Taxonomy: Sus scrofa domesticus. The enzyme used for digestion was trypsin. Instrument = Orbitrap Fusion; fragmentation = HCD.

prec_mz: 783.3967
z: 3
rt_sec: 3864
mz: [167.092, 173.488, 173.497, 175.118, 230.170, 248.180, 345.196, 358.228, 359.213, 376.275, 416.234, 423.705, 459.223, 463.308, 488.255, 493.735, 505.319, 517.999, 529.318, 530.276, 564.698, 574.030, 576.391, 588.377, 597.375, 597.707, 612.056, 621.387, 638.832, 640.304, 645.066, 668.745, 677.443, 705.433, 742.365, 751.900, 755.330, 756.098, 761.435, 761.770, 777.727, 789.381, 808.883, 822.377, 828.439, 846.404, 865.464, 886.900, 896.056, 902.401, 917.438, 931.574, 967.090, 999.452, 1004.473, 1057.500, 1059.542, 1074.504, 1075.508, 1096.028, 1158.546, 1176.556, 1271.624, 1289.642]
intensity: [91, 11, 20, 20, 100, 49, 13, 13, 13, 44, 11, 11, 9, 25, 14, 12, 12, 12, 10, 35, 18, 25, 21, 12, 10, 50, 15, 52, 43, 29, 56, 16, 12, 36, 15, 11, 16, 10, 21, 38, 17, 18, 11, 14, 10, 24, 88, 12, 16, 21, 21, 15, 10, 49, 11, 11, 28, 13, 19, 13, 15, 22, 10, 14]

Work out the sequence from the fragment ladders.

The precursor has m/z 783.3967 and charge 3+, which gives a neutral mass of 2347.168 Da.

With water plus a proton (19.018) as the starting point, the y ladder from the C-terminus reads:
y1 376.275: +357.257 = K(+229.16)
y2 463.308: +87.033 = S
y3 576.391: +113.083 = L/I
y4 705.433: +129.042 = E
y5 865.464: +160.031 = C(+57.02)
y6 1059.542: +194.078 = H(+57.02)
Subtracting the last y ion from MH+: 1288.63 = a stretch that the mass alone does not identify

b ladder from the N-terminus, baseline proton = 1.007:
b1 359.213: +358.206 = E with the terminal +229.16
b2 488.255: +129.042 = E
b? 789.381: +301.126 = a gap, perhaps D + W
b? 846.404: +57.023 = G
b? 917.438: +71.034 = A
b? 1004.473: +87.035 = S
b? 1075.508: +71.035 = A
b? 1176.556: +101.048 = T
b? 1289.642: +113.086 = L/I

From these steps alone: [+229.1629]-EE[gap 301.126]GASATLH[+57.0215]C[+57.0215]ELSK[+229.1629]. Mass does not tell L from I, so L stands for either.

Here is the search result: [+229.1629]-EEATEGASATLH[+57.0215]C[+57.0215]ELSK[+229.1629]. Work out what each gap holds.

Gap 301.126 -> ATE (301.127)
The peptide's calculated mass is 2347.173 Da.

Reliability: 90%
Fragment assignments: y1 at 376.28, y2 at 463.31, y3 at 576.39, y4 at 705.43, y5 at 865.46, y6 at 1059.54, y6^2+ at 530.28, y11^2+ at 751.90, b1 at 359.21, b2 at 488.26, b5 at 789.38, b6 at 846.40, b7 at 917.44, b8 at 1004.47, b9 at 1075.51, b10 at 1176.56, b11 at 1289.64, b12^2+ at 742.37, b13^2+ at 822.38, b14^2+ at 886.90, b9-18 at 1057.50, b10-18 at 1158.55, b11-18 at 1271.62, parent-17^3+ at 777.73, whole tag at 230.17